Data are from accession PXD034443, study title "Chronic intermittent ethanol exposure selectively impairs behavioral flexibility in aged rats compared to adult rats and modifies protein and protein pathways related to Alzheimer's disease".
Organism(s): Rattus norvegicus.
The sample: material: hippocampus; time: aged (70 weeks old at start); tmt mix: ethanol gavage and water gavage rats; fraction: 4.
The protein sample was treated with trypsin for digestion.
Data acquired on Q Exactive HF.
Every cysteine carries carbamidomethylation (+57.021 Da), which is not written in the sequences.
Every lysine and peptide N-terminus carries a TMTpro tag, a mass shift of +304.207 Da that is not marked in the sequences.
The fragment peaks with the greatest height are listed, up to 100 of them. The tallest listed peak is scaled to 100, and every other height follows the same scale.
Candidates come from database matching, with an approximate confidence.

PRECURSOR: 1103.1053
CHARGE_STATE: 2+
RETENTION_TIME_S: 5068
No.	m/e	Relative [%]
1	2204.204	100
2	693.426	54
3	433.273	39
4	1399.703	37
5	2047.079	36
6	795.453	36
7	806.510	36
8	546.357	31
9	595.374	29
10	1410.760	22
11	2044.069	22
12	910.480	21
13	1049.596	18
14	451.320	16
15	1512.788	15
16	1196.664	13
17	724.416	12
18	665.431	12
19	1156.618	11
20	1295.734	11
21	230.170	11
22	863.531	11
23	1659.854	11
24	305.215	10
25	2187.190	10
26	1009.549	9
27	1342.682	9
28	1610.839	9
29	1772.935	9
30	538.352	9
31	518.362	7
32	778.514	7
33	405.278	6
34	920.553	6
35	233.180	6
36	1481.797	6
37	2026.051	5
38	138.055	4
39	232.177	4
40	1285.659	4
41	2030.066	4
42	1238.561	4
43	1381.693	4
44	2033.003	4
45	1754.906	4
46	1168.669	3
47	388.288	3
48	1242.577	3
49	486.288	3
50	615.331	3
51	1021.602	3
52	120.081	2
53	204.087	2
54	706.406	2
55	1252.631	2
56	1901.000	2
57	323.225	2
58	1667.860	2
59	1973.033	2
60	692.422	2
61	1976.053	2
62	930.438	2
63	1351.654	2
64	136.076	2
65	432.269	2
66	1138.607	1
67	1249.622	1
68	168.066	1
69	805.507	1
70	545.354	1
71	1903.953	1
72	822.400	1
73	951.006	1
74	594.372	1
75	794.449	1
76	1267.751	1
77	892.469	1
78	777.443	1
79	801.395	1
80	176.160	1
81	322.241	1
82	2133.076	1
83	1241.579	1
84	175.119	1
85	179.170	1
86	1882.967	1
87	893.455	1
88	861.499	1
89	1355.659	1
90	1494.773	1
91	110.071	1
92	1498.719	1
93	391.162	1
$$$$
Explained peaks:
y1: 451.320
y2: 538.352
y3: 595.374
y4: 724.416
y5: 795.453
y6: 910.480
y7: 1009.549
y8: 1156.618
y9: 1285.659
y10: 1342.682
y11: 1399.703
y12: 1512.788
y13: 1659.854
y14: 1772.935
b1: 433.273
b2: 546.357
b3: 693.426
b4: 806.510
b5: 863.531
b6: 920.553
b7: 1049.596
b8: 1196.664
b9: 1295.734
b10: 1410.760
b11: 1481.797
b12: 1610.839
b13: 1667.860
b14: 1754.906
y4-18: 706.406
y5-18: 777.443
y6-18: 892.469
y6-17: 893.455
y8-18: 1138.607
y11-18: 1381.693
y12-18: 1494.773
a1: 405.278
a2: 518.362
a3: 665.431
a4: 778.514
a7: 1021.602
a8: 1168.669
internal-GGEF: 391.162
imm F: 120.081
tag ion: 305.215
Candidate: QLFIGGEFVDAEGSK [secure, 99%]
Mods: only the fixed ones
Chemical formula: C88[13C]14H159N19[15N]4O30
Calculated mass: 2204.1974 Da
Error: -0.6 ppm
Share of listed intensity explained: 67%
Bond coverage: 14 of 14
Protein match: Cytosolic 10-formyltetrahydrofolate dehydrogenase (Aldh1l1, P28037)
Observed mass: 2204.196 Da
Order not fixed by the main ion series: none